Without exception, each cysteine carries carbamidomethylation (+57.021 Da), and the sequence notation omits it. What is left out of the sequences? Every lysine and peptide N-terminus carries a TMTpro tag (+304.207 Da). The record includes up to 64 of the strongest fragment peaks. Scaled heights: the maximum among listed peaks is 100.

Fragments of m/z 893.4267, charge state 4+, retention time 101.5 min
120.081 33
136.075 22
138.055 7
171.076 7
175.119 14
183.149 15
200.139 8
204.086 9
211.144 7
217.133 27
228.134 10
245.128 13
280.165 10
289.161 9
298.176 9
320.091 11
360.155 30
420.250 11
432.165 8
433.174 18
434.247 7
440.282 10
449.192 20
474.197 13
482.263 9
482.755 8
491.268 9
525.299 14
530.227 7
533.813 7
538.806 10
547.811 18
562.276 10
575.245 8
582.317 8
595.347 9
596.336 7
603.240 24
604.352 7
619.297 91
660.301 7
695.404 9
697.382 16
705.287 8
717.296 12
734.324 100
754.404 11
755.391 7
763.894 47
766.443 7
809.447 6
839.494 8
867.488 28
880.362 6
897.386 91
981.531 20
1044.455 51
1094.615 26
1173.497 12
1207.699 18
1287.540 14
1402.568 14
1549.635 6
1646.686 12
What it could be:
* TAGYGINILGM[+15.9949]DPLSTPFDNEFYN[+0.9840]GLCNR (0.95)
PTMs: oxidation on M11 and deamidation on N24
Chemical formula: C151[13C]7H237N37[15N]2O51S2
Precursor error: +0.3 ppm
Bond coverage: 19 of 28
Protein match: Complement component C9 (C9, P02748)
Residues: 155-183
Precursor neutral mass: 3569.678 Da
Ion assignments: y1 175.119, y2 289.161, y3 449.192, y4 562.276, y5 619.297, y6 734.324, y7 897.386, y8 1044.455, y9 1173.497, y10 1287.540, y11 1402.568, y12 1549.635, y13 1646.686, b4 697.382, b5 754.404, b6 867.488, b7 981.531, b8 1094.615, b9 1207.699, y3-NH3 432.165, y6-NH3 717.296, y7-NH3 880.362, a6 839.494, int PL-CO 183.149, int IN-CO 200.139, int PL 211.144, int PF-CO 217.133, int IN 228.134, int PF 245.128, int PLS-H2O 280.165, int PLS 298.176, int GM[+15.9949]D 320.091, int PFD 360.155, int LGM[+15.9949]D 433.174, int PFDN 474.197, int PFDNE 603.240, F immonium 120.081, Y immonium 136.075

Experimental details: Derived from Homo sapiens. The digestion used trypsin. Instrument: Orbitrap Exploris 480 (fragmentation by HCD).